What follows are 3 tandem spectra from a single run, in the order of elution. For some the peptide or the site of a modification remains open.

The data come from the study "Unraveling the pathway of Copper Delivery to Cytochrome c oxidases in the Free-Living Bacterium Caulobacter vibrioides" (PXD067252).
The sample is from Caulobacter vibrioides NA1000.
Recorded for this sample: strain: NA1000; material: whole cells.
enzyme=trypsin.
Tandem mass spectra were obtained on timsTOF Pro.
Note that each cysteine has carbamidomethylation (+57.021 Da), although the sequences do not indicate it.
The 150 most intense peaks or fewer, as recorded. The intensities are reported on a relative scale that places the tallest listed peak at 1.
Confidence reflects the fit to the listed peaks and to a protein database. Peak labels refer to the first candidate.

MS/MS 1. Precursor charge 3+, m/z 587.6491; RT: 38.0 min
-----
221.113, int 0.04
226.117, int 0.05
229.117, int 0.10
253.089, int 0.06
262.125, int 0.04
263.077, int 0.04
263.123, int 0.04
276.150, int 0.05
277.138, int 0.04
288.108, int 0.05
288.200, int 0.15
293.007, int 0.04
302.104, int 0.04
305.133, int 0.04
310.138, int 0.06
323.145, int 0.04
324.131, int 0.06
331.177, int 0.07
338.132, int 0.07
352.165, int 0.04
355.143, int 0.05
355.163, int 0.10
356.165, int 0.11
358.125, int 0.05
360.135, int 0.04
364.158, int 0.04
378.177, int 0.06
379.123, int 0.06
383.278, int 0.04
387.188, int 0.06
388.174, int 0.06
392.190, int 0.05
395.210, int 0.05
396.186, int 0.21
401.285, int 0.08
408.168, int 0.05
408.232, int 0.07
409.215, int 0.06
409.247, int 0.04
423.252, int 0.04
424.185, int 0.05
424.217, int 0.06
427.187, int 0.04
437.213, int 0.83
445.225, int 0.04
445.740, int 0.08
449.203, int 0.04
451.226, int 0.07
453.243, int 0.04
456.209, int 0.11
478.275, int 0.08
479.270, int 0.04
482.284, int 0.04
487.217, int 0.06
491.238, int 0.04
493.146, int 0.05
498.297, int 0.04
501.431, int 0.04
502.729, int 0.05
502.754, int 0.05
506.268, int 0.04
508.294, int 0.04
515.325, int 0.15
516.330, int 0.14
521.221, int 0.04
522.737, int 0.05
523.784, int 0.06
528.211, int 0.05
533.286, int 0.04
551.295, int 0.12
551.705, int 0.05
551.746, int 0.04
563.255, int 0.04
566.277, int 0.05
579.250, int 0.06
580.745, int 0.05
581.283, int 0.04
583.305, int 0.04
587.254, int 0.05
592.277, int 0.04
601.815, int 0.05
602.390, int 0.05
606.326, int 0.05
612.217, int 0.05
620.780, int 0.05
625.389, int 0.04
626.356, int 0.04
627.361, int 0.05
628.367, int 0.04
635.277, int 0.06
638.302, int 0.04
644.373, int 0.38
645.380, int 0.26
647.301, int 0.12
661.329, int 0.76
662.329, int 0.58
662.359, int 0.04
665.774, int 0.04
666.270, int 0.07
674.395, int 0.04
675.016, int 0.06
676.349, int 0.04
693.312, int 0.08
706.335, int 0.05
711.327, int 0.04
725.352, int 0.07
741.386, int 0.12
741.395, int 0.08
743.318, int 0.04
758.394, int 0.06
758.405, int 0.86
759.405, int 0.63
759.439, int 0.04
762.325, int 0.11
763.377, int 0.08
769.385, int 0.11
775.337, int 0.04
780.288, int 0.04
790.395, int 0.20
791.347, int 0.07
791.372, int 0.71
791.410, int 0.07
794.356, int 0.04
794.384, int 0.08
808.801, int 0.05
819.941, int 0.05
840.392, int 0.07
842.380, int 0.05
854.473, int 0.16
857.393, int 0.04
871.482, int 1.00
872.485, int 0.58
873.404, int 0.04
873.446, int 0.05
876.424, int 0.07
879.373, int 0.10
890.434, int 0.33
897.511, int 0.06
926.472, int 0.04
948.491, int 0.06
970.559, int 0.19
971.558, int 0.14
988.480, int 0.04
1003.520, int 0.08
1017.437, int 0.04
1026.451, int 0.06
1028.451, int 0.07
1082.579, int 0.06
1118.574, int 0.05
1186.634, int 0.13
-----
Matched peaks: y2 288.200 | b6-17^2+ 323.145 | b3 324.131 | b7-18^2+ 387.188 | b7^2+ 396.186 | y3 401.285 | a4 409.215 | b4 437.213 | y4-17 498.297 | y4 515.325 | y5-18 626.356 | y5 644.373 | y5 isotope 645.380 | y6-17 741.386 | y6 758.405 | y6 isotope 759.405 | b7 791.372 | y7-17 854.473 | y7 871.482 | y7 isotope 872.485 | b8-17 873.404 | b8 890.434 | y8 970.559 | y8 isotope 971.558 | b9 1003.520 | y9-17 1082.579
ID: HQ[+0.9840]GLPQEVLNENLLR
Probability: 0.95
Calculated monoisotopic mass: 1759.9217 Da
Backbone bonds with an ion: 9 of 14
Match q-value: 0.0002
Order not fixed by the main ion series: H1-G3, P5-E7, L14-R15

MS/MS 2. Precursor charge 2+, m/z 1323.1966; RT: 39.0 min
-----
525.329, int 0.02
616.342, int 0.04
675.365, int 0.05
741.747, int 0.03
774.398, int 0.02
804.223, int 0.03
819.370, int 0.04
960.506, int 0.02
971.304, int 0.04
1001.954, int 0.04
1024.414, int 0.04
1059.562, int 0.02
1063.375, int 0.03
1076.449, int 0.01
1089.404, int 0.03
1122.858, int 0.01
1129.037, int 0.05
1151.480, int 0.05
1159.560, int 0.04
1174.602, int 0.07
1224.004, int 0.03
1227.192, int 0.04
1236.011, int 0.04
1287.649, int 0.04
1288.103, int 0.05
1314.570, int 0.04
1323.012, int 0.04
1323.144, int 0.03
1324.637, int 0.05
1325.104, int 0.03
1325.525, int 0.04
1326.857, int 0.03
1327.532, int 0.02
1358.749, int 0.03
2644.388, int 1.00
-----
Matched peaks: no ion series assigned
ID: LM[+15.9949]VVGDEAEAAARALLSDTTVEIVR
Probability: 0.35
Other possibilities: ALISSSTQQVSQGVSLVGQ[+0.9840]TGEALQR (0.05)
Another sequence also explains some of the peaks.

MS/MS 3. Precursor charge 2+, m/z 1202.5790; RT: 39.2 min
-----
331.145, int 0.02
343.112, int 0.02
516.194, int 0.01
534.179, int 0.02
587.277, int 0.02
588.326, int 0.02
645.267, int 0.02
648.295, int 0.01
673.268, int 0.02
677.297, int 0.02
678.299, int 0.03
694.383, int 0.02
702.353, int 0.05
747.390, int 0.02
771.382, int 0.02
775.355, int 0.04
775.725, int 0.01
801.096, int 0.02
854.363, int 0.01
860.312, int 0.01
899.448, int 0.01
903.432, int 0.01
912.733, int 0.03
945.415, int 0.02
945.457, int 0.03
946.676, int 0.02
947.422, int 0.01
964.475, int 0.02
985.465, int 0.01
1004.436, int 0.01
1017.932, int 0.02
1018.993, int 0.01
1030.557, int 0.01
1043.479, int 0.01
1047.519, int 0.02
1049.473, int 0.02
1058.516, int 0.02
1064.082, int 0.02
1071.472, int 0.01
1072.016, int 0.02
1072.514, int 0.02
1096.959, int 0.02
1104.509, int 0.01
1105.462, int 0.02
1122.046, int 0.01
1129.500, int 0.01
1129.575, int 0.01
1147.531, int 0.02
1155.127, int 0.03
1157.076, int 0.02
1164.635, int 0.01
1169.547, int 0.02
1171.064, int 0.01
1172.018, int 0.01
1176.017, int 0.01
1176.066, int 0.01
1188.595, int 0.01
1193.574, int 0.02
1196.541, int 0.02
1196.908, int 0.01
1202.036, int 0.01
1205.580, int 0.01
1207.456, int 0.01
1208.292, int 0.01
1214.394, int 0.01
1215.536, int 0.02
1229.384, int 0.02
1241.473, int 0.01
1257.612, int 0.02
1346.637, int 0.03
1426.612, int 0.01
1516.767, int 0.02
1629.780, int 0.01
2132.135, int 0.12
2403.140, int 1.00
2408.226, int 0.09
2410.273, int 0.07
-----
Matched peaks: y6 702.353 | b7 775.355 | y8 945.457 | b9 947.422 | y9 1058.516 | y20^2+ 1072.016 | y20^2+ isotope 1072.514 | b11-18 1129.500 | b11 1147.531 | y10-17 1169.547 | parent-18^2+ 1193.574 | y11 1257.612 | b13 1346.637 | y15 1629.780
ID: NFDGLEVDGTVAQIN[+0.9840]QDGQLNR
Probability: 0.40
Other possibilities: NFDGLEVDGTVAQINQ[+0.9840]DGQLNR (0.40)
The site of the modification is ambiguous.